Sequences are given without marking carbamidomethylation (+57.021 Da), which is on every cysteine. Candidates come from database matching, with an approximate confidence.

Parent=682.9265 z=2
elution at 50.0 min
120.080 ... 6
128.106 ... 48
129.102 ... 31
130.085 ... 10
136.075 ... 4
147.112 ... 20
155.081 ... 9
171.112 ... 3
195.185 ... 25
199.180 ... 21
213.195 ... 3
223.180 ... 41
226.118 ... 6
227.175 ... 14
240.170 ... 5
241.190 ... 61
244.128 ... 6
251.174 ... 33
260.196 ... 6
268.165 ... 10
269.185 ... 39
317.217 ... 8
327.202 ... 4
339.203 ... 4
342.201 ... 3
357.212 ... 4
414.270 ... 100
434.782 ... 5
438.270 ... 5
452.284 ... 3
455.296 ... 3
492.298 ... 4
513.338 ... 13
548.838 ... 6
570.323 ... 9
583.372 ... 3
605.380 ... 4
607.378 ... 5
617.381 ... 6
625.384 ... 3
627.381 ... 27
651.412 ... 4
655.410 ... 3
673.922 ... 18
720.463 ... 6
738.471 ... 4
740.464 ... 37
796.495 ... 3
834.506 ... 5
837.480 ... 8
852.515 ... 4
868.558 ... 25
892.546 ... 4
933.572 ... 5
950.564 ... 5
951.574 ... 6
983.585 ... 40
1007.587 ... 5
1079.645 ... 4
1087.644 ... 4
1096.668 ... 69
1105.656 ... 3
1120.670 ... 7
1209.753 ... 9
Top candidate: [Acetyl]-ILLDKINVPGIK, probability 85%; or something else, probability 15%
Elemental formula: C64H113N15O17; Monoisotopic mass: 1363.8439 Da; Precursor error: -4.0 ppm; Matched intensity: 82%; Bonds covered: 11 of 11; Observed mass: 1363.838 Da
Assigned peaks: 128.106 [a1]; 129.102 [y1-H2O]; 130.085 [y1-NH3]; 147.112 [y1]; 155.081 [int(PG)]; 171.112 [int(GI)]; 199.180 [int(LL-CO)]; 227.175 [int(LL)]; 241.190 [a2]; 244.128 [int(DK)]; 251.174 [b2-H2O]; 260.196 [y2]; 268.165 [int(PGI)]; 269.185 [b2]; 317.217 [y3]; 327.202 [int(INV)]; 342.201 [int(LLD)]; 357.212 [int(LDK)]; 414.270 [y4]; 434.782 [y8^2]; 455.296 [int(KINV)]; 492.298 [y9^2]; 513.338 [y5]; 548.838 [y10^2]; 605.380 [y11^2]; 607.378 [b5-H2O]; 625.384 [b5]; 627.381 [y6]; 673.922 [p-H2O^2]; 720.463 [b6-H2O]; 738.471 [b6]; 740.464 [y7]; 834.506 [b7-H2O]; 852.515 [b7]; 868.558 [y8]; 933.572 [b8-H2O]; 983.585 [y9]; 1079.645 [y10-NH3]; 1087.644 [b10-H2O]; 1096.668 [y10]; 1105.656 [b10]; 1209.753 [y11]

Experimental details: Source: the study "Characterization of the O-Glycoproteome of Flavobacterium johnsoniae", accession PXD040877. The sample originates from Flavobacterium johnsoniae UW101. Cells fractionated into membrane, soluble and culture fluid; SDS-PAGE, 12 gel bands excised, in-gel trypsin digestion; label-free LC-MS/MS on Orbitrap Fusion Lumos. Digestion enzyme: trypsin. Source instrument: Orbitrap Fusion Lumos.